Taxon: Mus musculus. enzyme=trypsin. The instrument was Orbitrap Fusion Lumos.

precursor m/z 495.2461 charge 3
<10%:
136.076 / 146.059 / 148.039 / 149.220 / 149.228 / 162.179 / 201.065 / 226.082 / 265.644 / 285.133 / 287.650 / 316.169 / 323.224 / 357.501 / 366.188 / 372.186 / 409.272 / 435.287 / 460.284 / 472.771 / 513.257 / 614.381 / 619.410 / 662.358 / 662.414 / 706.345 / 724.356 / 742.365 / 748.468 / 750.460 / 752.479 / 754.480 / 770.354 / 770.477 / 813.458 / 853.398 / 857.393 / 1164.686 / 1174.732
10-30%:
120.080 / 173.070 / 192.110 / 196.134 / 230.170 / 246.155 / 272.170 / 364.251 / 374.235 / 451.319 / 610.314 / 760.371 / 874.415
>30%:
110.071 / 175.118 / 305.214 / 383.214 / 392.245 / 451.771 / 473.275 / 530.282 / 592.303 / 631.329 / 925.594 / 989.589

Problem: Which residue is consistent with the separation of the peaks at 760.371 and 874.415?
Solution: The interval measures 114.044 and matches asparagine (N), residue mass 114.043.

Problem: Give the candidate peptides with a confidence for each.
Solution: [TMTpro]-SW[Dioxidation]NETFHAR (very likely)

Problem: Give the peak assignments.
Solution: y1 = 175.12 | y2 = 246.16 | y3 = 383.21 | y3^2 = 192.11 | y4 = 530.28 | y4^2 = 265.64 | y5 = 631.33 | y5^2 = 316.17 | y6 = 760.37 | y7 = 874.42 | b1 = 392.25 | b2 = 610.31 | b3 = 724.36 | b4 = 853.40 | y3-NH3 = 366.19 | y4-NH3 = 513.26 | y6-H2O = 742.37 | y7-NH3 = 857.39 | b2-H2O = 592.30 | b3-H2O = 706.35 | a1 = 364.25 | int. FH = 285.13 | Imm-H = 110.07 | Imm-F = 120.08 | intact tag = 305.21

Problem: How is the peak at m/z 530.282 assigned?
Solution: Assignment for m/z 530.282: y4, i.e. the last 4 residues (FHAR), charge 1+.